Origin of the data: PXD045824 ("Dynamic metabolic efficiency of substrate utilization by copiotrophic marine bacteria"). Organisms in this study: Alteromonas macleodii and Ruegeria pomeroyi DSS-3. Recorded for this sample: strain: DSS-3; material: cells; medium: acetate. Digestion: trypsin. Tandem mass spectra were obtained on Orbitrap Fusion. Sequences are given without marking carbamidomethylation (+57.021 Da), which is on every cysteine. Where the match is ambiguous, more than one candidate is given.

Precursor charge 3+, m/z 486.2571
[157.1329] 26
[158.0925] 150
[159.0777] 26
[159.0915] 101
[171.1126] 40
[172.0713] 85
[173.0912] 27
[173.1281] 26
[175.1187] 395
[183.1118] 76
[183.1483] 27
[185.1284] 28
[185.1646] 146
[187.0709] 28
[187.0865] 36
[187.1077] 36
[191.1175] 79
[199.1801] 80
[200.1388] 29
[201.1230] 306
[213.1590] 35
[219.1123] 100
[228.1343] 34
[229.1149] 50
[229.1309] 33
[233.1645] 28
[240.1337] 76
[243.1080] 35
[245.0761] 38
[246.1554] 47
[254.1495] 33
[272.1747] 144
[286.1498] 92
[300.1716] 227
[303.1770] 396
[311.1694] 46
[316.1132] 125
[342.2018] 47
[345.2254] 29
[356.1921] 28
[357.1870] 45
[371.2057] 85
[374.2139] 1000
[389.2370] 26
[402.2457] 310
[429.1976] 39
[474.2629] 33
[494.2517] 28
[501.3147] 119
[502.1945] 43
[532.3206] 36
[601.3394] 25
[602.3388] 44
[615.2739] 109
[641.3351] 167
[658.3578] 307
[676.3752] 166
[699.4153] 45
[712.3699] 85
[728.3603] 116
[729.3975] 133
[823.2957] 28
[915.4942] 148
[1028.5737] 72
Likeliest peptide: LWAEDIAGNIAGAR, very high
Modifications: none
Calculated monoisotopic mass: 1455.7470 Da
Precursor error: +1.7 ppm
Explained intensity: 63%
Bonds covered: 10 of 13
Protein match: Twin-arginine translocation pathway signal sequence domain protein, putative (SPO1152, Q5LUA3)
Residues: 130-143
Organism: Ruegeria pomeroyi
Precursor neutral mass: 1455.749 Da
Peaks accounted for: 157.1329 = internal IA-CO, 158.0925 = y1-NH3, 159.0915 = imm(W), 172.0713 = internal GN, 175.1187 = y1, 185.1284 = internal IA, 200.1388 = internal NI-CO, 228.1343 = internal NI, 229.1309 = y2-NH3, 243.1080 = internal AGN, 245.0761 = internal ED, 246.1554 = y2, 272.1747 = a2, 286.1498 = y3-NH3, 300.1716 = b2, 303.1770 = y3, 316.1132 = internal AED, 356.1921 = internal IAGN, 357.1870 = y4-NH3, 371.2057 = b3, 374.2139 = y4, 429.1976 = internal AEDI, 502.1945 = internal WAED, 601.3394 = y6, 615.2739 = b5, 641.3351 = y7-NH3, 658.3578 = y7, 712.3699 = y8-NH3, 728.3603 = b6, 729.3975 = y8